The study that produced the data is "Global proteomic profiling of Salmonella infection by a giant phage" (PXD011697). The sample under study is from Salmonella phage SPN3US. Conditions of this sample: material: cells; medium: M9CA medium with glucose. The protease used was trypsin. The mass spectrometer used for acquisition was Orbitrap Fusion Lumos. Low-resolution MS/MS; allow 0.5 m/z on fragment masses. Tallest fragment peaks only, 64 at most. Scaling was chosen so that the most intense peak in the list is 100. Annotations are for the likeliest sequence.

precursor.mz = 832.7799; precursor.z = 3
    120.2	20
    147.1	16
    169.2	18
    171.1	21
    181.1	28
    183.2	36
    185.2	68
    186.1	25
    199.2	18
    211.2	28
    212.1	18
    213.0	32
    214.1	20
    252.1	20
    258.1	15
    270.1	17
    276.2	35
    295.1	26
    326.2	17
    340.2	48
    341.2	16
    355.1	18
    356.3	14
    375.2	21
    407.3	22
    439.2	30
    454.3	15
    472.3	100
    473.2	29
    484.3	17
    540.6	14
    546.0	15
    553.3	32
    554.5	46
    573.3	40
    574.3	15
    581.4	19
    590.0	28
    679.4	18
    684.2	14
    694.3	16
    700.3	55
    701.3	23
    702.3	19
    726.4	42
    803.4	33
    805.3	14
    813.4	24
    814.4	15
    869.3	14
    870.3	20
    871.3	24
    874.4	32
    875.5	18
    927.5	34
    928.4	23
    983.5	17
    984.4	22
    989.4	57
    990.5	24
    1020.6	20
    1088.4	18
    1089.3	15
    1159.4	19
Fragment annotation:
imm(F) 120.2
y1 147.1
a2 185.2
b2 213.0
y2-18 258.1
y2 276.2
y3 375.2
y4-18 454.3
y4 472.3
y4+i 473.2
y5 573.3
y5+i 574.3
y13^2 679.4
y6 702.3
y7 803.4
y8 874.4
y8+i 875.5
y9 989.4
y9+i 990.5
y10 1088.4
y10+i 1089.3
y11 1159.4
Putative peptide: VIPIEVNFINPTAVDATETPVEK (0.99)
Chemical formula: C113H182N26O37; Bonds covered: 13 of 22; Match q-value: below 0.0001; Organism: Salmonella phage; Measured neutral mass: 2495.318 Da; Order not fixed by the main ion series: V1-I2, P3-N10, P11-T12